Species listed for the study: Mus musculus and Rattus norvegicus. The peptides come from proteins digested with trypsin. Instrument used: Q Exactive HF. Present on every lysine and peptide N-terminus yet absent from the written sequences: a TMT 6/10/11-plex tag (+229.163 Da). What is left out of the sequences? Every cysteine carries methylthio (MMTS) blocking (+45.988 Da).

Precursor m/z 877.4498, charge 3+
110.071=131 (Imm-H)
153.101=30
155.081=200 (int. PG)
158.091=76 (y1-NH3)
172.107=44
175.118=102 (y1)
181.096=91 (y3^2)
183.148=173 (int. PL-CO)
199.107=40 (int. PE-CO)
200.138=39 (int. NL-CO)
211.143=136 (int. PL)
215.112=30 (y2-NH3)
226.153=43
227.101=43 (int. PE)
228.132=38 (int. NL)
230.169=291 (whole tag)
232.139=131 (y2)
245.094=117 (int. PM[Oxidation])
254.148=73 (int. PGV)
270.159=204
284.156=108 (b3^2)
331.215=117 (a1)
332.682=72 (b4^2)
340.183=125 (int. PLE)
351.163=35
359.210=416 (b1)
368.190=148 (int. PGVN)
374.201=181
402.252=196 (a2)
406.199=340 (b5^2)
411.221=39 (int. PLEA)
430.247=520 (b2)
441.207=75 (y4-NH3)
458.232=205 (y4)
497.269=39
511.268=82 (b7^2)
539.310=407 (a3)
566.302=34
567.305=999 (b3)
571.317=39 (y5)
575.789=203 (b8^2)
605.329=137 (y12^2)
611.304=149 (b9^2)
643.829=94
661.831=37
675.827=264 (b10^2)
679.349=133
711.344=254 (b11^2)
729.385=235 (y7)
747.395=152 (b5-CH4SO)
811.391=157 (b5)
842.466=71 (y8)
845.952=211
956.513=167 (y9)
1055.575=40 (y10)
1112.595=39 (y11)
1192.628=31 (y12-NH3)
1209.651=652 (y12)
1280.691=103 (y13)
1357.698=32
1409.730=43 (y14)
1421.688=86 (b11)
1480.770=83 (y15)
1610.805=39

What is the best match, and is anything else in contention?
EAHPM[Oxidation]PLEAEAPGVNLGTLPEGR, probability 0.99